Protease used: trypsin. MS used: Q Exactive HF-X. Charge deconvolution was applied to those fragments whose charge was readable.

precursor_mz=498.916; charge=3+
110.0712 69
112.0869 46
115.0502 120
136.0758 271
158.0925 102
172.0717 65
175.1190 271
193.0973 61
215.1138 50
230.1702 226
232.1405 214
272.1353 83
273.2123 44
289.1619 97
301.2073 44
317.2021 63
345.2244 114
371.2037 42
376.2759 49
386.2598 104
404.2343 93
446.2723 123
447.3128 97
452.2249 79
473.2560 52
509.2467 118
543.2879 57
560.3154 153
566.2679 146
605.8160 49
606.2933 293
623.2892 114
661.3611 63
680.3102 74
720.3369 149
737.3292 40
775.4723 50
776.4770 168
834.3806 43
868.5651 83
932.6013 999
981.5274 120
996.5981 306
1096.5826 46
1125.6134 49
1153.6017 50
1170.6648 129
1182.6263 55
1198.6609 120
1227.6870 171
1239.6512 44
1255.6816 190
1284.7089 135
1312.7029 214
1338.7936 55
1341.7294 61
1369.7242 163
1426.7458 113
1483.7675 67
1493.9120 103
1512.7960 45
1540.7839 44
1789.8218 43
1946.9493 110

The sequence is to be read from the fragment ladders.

The neutral mass of the precursor (m/z 498.916, 3+) is 1493.726 Da.

y series | from C-terminus | start H2O + H+ (19.018):
y1 175.1190: +156.1012 = R
y2 232.1405: +57.0215 = G
y3 345.2244: +113.0839 = L/I
y4 446.2723: +101.0479 = T
y5 560.3154: +114.0431 = N
y6 661.3611: +101.0457 = T
Spacing between the final y ion and MH+: 833.37 = a gap, left open

b ions in order from the N-terminus, measured from a proton (1.007):
b1 317.2021: +316.1948 = S with the terminal +229.16
b2 404.2343: +87.0322 = S
b4 606.2933: +202.0590 = a gap (could be A + M, or D + S, in either order)
b5 720.3369: +114.0436 = N
b6 834.3806: +114.0437 = N

From these steps alone: [TMT6plex]-SS(202.0590 Da)NNTNTLGR. L = Leu or Ile.

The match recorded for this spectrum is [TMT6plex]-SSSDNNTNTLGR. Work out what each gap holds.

Gap 202.0590 -> SD (202.059)
The peptide's calculated mass is 1493.727 Da.

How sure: 99%
Peak annotations: 175.12 y1; 232.14 y2; 345.22 y3; 446.27 y4; 560.32 y5; 661.36 y6; 317.20 b1; 404.23 b2; 606.29 b4; 720.34 b5; 834.38 b6; 158.09 y1-17; 215.11 y2-17; 543.29 y5-17; 473.26 b3-18; 112.09 imm. R-17; 230.17 intact tag